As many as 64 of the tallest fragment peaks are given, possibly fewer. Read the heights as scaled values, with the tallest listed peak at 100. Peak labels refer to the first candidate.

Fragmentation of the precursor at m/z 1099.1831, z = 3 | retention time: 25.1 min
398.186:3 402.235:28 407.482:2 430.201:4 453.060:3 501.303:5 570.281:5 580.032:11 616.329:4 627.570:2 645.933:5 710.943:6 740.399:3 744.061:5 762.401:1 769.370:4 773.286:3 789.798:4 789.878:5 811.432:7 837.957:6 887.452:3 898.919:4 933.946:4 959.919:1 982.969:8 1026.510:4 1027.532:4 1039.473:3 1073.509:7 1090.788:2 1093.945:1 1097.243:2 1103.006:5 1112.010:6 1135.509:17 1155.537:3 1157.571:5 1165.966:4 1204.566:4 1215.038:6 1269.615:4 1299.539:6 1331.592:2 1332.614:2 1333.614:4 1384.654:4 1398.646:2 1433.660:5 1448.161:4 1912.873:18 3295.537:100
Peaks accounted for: 3295.54 -> precursor | 402.24 -> y4 | 1912.87 -> y18 | 1135.51 -> y21 2+ | 982.97 -> b21 2+ | 1073.51 -> y10 | 811.43 -> b9 | 1112.01 -> b23 2+ | 1103.01 -> b23-H2O 2+ | 501.30 -> y5 | 1026.51 -> b12 | 1333.61 -> b27 2+ | 740.40 -> b8 | 887.45 -> y8 | 1331.59 -> y12
Hits:
- GAATKPDVAGASEPMPQDAAVEEGEQEEVPSAK: 90%
Modifications: none | Chemical formula: C137H219N37O55S | Backbone bonds with an ion: 10 of 32 | Neutral mass: 3294.527 Da

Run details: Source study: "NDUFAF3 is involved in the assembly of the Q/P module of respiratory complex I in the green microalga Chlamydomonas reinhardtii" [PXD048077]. The analysed material came from Chlamydomonas reinhardtii. Recorded for this sample: material: purified mitochondria; extract: immunoprecipitation eluate. Proteins were subjected to digestion with trypsin. Data were collected on Q Exactive.